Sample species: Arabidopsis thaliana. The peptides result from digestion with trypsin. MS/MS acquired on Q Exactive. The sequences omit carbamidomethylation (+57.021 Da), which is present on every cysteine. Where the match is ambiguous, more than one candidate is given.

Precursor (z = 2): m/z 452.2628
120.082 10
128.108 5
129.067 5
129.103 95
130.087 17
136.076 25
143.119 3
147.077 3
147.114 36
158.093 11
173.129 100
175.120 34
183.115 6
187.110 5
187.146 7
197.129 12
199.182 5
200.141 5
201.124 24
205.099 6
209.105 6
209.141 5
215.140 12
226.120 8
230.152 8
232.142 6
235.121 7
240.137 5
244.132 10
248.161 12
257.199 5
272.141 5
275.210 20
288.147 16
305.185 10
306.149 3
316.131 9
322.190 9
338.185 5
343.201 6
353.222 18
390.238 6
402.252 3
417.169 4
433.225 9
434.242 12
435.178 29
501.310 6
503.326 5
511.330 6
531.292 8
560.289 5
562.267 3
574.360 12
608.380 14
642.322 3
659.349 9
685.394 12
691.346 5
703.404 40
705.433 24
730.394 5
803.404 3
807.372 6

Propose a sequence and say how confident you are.
SIEALDKK
Probability correct: 0.99

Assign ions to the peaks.
ion	m/z
y1-H2O+	129.10
y1-NH3+	130.09
y1+	147.11
a2+	173.13
b2-H2O+	183.12
b2+	201.12
y2-H2O+	257.20
y2+	275.21
y6-H2O++	343.20
y3+	390.24
y4+	503.33
y5+	574.36
y6-H2O+	685.39
y6+	703.40

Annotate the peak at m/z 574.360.
The ion observed at m/z 574.360 is y5+. It represents the last 5 residues (ALDKK), charge 1+.